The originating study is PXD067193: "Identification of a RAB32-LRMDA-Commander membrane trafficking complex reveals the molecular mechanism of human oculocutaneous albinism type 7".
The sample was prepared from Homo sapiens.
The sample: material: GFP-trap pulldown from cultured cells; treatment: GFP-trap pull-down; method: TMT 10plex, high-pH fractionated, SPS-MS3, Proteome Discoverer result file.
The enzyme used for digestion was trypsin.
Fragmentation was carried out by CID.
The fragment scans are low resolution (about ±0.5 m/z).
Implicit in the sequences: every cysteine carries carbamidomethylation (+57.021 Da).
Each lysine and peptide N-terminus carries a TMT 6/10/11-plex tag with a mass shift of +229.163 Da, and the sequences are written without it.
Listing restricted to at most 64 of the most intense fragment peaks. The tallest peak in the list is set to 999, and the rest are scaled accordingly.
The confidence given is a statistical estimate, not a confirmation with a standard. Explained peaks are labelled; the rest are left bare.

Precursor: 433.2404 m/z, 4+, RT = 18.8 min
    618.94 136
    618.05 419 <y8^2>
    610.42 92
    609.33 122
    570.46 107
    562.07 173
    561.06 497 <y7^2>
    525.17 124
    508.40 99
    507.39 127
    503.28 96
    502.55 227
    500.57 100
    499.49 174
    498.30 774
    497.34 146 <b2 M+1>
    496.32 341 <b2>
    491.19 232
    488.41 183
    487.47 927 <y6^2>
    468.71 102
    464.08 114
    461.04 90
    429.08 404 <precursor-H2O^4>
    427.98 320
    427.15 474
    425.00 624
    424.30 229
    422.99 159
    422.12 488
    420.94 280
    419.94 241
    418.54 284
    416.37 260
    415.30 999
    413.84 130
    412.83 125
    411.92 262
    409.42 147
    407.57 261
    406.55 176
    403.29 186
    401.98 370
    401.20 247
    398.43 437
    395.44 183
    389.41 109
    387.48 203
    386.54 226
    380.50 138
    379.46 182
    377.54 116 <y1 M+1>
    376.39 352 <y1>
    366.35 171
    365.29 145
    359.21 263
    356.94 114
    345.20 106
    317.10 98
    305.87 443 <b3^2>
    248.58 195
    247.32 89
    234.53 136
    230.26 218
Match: EHNFTRPNEK
Probability: 99%
Mods: only the fixed ones
Theoretical neutral mass: 1728.9313 Da
Precursor mass error: +0.7 ppm
Share of listed intensity explained: 23%